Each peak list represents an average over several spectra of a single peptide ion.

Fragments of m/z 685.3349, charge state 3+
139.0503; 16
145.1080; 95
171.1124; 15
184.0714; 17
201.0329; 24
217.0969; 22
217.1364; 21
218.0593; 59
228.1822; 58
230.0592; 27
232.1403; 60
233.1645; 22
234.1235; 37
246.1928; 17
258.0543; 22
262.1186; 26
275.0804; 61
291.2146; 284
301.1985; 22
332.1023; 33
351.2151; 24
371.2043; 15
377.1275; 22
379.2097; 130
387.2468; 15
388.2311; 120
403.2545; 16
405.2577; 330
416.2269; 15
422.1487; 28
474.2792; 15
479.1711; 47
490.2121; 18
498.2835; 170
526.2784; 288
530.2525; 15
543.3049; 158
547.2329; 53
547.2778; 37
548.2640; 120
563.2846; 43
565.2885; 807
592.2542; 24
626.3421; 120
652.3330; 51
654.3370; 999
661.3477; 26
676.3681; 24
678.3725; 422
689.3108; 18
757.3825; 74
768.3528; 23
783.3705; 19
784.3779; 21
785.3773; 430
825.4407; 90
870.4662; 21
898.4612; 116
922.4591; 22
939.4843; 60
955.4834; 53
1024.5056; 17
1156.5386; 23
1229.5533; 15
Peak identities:
145.1080	tag ion
171.1124	int. LG
218.0593	int. GC[Carbamidomethyl]
232.1403	b1
234.1235	int. NF-CO
262.1186	int. NF
275.0804	int. C[Carbamidomethyl]N
291.2146	y1
332.1023	int. GC[Carbamidomethyl]N
351.2151	a2
379.2097	b2
387.2468	y2-H2O
388.2311	y2-NH3
405.2577	y2
422.1487	int. C[Carbamidomethyl]NF
479.1711	int. GC[Carbamidomethyl]NF
498.2835	a3
526.2784	b3
547.2778	y3-H2O
548.2640	y3-NH3
565.2885	y3
626.3421	a4
654.3370	b4
661.3477	y4-NH3
678.3725	y4
757.3825	a5
768.3528	b5-NH3
785.3773	b5
825.4407	y5
870.4662	a6
898.4612	b6
922.4591	y6-NH3
939.4843	y6
955.4834	b7
1156.5386	y8
1229.5533	b9
Call: [iTRAQ4plex]-SFFQMLGC[Carbamidomethyl]NFLC[Carbamidomethyl]NK[iTRAQ4plex]
Assignment confidence: 0.99
Chemical formula: C86[13C]6H140N22[15N]2O23S3 | Calculated monoisotopic mass: 2052.9827 Da | Residues whose order the peaks leave open: none

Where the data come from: The sample was obtained from Plasmodium falciparum. Fragmentation method: HCD.